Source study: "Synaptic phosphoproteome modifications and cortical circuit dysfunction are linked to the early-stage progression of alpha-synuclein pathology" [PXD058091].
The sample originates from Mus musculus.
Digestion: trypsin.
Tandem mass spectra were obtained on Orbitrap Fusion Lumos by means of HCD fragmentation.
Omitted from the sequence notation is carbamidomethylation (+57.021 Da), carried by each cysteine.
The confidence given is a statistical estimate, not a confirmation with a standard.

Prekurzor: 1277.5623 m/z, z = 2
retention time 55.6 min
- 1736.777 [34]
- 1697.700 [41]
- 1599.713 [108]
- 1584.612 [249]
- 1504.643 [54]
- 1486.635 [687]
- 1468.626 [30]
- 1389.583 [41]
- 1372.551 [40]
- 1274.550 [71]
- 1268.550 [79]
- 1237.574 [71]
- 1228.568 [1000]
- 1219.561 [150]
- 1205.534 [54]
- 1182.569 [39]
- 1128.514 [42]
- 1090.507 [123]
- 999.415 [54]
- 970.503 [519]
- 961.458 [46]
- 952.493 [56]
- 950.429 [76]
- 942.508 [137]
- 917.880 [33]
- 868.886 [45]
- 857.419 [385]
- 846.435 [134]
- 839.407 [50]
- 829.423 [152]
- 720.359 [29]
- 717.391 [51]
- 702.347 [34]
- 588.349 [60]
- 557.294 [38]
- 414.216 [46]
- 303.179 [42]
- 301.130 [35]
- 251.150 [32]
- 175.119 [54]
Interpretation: VTLQDYHLPDS(ph)DEDEETAIQR 99%
Elemental formula: C104H161N28O45P; Cleavages seen: 12 of 20; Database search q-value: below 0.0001; From protein: Abscission/NoCut checkpoint regulator (Zfyve19, Q9DAZ9); Location: 270-290; Residues the ladder does not order: V1-D5, P9-S11, T17-I19
Identified fragments: 175.12 = y1 +R; 303.18 = y2 +Q; 588.35 = y5 +TAI; 717.39 = y6 +E; 846.44 = y7 +E; 961.46 = y8 +D; 1090.51 = y9 +E; 1205.53 = y10 +D; 1584.61 = y13 +PDS(ph); 1697.70 = y14 +L; 917.88 = y15++ +H; 999.42 = y16++ +Y; 557.29 = b5; 720.36 = b6 +Y; 857.42 = b7 +H; 970.50 = b8 +L; 1274.55 = y11-H3PO4; 1389.58 = y12-H3PO4; 1486.64 = y13-H3PO4; 1599.71 = y14-H3PO4; 1736.78 = y15-H3PO4; 868.89 = y15-H3PO4++; 950.43 = y16-H3PO4++; 1128.51 = y19-H3PO4++; 702.35 = b6-H2O; 839.41 = b7-H2O; 952.49 = b8-H2O; 829.42 = a7; 942.51 = a8; 1228.57 = p-H3PO4++; 1268.55 = p-H2O++; 251.15 = internal-HL; 301.13 = internal-YH; 414.22 = internal-YHL